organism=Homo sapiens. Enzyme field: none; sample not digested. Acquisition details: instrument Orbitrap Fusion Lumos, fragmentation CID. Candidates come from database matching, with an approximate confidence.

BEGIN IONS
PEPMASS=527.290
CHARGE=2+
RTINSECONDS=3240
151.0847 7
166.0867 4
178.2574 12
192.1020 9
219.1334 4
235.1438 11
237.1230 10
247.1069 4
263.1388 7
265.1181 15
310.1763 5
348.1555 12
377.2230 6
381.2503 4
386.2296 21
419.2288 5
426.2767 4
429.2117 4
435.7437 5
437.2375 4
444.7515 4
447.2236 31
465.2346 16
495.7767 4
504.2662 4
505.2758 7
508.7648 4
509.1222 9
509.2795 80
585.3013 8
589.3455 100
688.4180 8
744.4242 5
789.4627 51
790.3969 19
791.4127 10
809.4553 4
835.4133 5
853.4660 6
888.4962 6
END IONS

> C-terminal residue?
F = phenylalanine.

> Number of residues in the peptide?
Peptide length = 9 residues.

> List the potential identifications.
1. YTTVPRVAF - 0.99

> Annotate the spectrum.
{"589.35": "y5", "789.46": "y7", "447.22": "b4-H2O", "386.23": "y7-H2O^2", "465.23": "b4", "265.12": "b2", "348.16": "b3-H2O", "237.12": "y2", "688.42": "y6", "888.50": "b8", "435.74": "b8-H2O^2", "437.24": "a4", "444.75": "b8^2", "166.09": "y1", "247.11": "b2-H2O"}

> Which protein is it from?
C1q-related factor (C1QL1, O75973), residues 124 to 132.

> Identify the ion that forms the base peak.
m/z 589.3455 = y5; the last 5 residues (PRVAF), charge 1+.

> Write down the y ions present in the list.
y1, y2, y5, y6 and y7.